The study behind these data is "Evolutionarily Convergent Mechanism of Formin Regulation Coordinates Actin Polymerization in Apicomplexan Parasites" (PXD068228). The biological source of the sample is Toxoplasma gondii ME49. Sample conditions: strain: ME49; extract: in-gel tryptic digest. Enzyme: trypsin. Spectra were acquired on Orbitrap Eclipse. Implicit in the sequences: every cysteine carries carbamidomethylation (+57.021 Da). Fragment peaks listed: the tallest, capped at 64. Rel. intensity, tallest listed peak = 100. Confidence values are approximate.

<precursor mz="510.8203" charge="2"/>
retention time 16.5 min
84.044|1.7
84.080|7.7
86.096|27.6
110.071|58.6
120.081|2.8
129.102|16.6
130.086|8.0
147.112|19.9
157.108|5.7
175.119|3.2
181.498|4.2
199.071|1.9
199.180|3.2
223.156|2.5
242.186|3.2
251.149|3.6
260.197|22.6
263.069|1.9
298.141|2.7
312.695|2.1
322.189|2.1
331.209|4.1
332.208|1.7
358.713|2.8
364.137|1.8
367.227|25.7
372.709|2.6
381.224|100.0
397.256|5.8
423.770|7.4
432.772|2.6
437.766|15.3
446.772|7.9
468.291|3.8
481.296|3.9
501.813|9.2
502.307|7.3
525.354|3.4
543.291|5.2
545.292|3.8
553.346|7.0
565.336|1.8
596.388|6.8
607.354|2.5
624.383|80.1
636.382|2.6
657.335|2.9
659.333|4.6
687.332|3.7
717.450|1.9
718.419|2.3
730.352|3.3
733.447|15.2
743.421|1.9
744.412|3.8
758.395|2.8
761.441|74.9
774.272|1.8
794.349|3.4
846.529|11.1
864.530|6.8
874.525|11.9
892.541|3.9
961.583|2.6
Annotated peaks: 147.112 y1, 260.197 y2, 397.256 y3, 468.291 y4, 864.530 y8, 432.772 y8²⁺, 553.346 b5, 624.383 b6, 312.695 b6²⁺, 761.441 b7, 381.224 b7²⁺, 874.525 b8, 437.766 b8²⁺, 129.102 y1-H2O, 130.086 y1-NH3, 242.186 y2-H2O, 607.354 b6-NH3, 744.412 b7-NH3, 372.709 b7-NH3²⁺, 525.354 a5, 596.388 a6, 733.447 a7, 846.529 a8, 501.813 precursor-H2O²⁺, 502.307 precursor-NH3²⁺, 223.156 int HI-CO, 251.149 int HI, 322.189 int AHI, 84.080 K-NH3 immonium, 86.096 L/I immonium, 110.071 H immonium
Peptide matches: {"RPSLVAHIK": 0.99}
Modified residues: none
Chemical formula: C46H81N15O11
Calculated mass: 1019.6240 Da
Measured neutral mass: 1019.626 Da
Residues the ladder does not order: P2-V5